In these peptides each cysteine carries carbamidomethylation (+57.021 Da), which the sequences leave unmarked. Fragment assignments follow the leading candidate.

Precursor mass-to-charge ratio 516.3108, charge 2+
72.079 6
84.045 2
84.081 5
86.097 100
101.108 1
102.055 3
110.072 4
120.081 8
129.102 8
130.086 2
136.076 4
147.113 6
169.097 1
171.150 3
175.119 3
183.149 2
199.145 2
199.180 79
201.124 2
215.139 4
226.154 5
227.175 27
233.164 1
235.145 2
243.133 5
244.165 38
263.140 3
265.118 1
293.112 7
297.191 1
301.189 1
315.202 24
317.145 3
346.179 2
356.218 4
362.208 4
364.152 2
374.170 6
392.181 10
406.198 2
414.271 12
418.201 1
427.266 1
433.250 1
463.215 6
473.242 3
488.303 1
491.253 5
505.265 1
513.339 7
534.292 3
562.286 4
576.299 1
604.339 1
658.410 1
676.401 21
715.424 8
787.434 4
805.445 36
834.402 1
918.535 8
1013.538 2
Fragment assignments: {"y1+ +K": 147.113, "y2+ +P": 244.165, "y3+ +A": 315.202, "y4+ +V": 414.271, "y5+ +V": 513.339, "y6+ +Y": 676.401, "y7+ +E": 805.445, "y8+ +L": 918.535, "b2+ +LL": 227.175, "b3+ +E": 356.218, "y1-H2O+": 129.102, "y1-NH3+": 130.086, "y2-H2O+": 226.154, "y3-H2O+": 297.191, "y7-H2O+": 787.434, "a2+": 199.180, "int AP": 169.097, "int VV-CO": 171.150, "int VV": 199.145, "int LE-CO": 215.139, "int YV-CO": 235.145, "int LE": 243.133, "int YV": 263.140, "int EY-CO": 265.118, "int EY": 293.112, "int YVV": 362.208, "int EYV-H2O": 374.170, "int EYV": 392.181, "int LEY": 406.198, "int EYVV": 491.253, "int LEYV": 505.265, "Imm-V": 72.079, "Imm-E-H2O": 84.045, "Imm-K-NH3": 84.081, "Imm-L/I": 86.097, "Imm-K": 101.108, "Imm-E": 102.055, "Imm-Y": 136.076}
Top hit: LLEYVVAPK [almost certain, 99%]
PTMs: none
Formula: C50H82N10O13
Mass error: +0.7 ppm
Share of listed intensity explained: 88%
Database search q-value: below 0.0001
Species: Sordaria macrospora
Precursor neutral mass: 1030.607 Da

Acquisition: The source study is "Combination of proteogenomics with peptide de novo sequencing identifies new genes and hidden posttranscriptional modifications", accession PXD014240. In terms of species, the sample is from Sordaria macrospora. Recorded for this sample: strain: R19027 (wild type); genotype: wild type; genome: PRJNA391581; material: mycelium; time: 7 days; medium: BMM liquid medium; method: trypsin digestion, pH 8. Proteins were cut into peptides with trypsin.